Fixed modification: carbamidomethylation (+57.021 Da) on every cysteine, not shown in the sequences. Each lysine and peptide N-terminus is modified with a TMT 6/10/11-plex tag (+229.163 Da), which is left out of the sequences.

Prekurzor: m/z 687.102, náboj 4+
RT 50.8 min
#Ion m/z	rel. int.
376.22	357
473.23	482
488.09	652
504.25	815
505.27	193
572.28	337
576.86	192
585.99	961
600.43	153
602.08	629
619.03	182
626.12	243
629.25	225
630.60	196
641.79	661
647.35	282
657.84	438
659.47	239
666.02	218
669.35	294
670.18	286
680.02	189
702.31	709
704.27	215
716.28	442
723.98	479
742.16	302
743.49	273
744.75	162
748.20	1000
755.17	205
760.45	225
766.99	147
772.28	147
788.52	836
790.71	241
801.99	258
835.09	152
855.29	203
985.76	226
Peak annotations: 504.25 y3+; 585.99 y10++; 657.84 y12++; 743.49 y15++; 772.28 y16++; 659.47 b13++; 716.28 b15++; 744.75 b16++; 788.52 b17++; 600.43 y4-NH3+; 376.22 y1+ or a2+; 473.23 b3-H2O+ or y7++; 505.27 y3+ 13C
Call: SSSSGAEPSALGGGGGSPGACPALGAK (0.90)
Modified residues: only the fixed ones; Elemental formula: C108[13C]8H191N31[15N]2O41S; Calculated monoisotopic mass: 2744.3805 Da; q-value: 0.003; Protein: Reticulon-3 (Rtn3, Q9ES97); Cleavage: one end was not made by the enzyme; Residues the ladder does not order: S1-L11, P18-L24, G25-K27

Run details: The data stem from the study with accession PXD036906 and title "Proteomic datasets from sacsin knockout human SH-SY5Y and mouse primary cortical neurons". Organism of origin: Mus musculus. The digestion used trypsin. Tandem mass spectra were obtained by CID. Expect fragment mass errors of up to 0.5 m/z.